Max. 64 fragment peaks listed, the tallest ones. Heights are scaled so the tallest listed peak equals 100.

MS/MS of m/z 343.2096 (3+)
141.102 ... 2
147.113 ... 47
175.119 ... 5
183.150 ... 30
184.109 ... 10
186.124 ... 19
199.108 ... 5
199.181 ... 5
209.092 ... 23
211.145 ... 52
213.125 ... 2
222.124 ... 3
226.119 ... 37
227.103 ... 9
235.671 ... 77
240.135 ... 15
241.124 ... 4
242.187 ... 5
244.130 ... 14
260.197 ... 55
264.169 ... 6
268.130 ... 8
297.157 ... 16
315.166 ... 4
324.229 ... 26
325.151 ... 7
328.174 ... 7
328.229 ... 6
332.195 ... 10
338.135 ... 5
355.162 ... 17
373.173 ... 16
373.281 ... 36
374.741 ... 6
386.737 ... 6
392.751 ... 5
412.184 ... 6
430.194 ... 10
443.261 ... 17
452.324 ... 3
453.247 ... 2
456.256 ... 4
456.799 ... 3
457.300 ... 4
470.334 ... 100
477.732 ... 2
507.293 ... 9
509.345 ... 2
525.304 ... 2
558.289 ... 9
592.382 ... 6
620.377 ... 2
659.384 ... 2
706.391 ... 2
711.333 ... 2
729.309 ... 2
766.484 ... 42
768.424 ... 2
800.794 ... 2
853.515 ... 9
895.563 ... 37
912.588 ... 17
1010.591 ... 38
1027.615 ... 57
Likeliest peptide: DKEGKPLLK (99%)
PTMs: none | Precursor error: -0.4 ppm | Explained intensity: 79% | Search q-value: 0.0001 | Protein match: Elongation factor 2 (Eef2, P58252) | Residues: 329-337 | Species: Mus musculus | Stretches of unproven order: none
Peak identities: {"y1+": 147.11, "internal PL-CO": 183.15, "internal GK": 186.12, "internal PL": 211.15, "b2-H2O+": 226.12, "b2-NH3+": 227.10, "y4++": 235.67, "y2-H2O+": 242.19, "b2+": 244.13, "y2+": 260.20, "internal KEG-H2O": 297.16, "internal KEG": 315.17, "internal PLL": 324.23, "b6++": 328.17, "y6++": 328.23, "b3-H2O+": 355.16, "b3+": 373.17, "y3+": 373.28, "y7++": 392.75, "b4-H2O+": 412.18, "b4+": 430.19, "internal KEGK": 443.26, "y4-H2O+": 452.32, "y8++": 456.80, "y4+": 470.33, "b5+": 558.29, "y7-H2O+": 766.48, "b7+": 768.42, "y8-NH3+": 895.56, "y8+": 912.59, "prec+": 1027.62}

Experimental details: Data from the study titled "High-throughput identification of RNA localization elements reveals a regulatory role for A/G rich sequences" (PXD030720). The sample material stems from Mus musculus. Sample details: material: RNA pull-down eluate from differentiated neuronal cell lysate; extract: desthiobiotinylated RNA affinity purification. The peptides come from proteins digested with trypsin. Spectrometer: Q Exactive HF. Charge deconvolution was applied to those fragments whose charge was readable.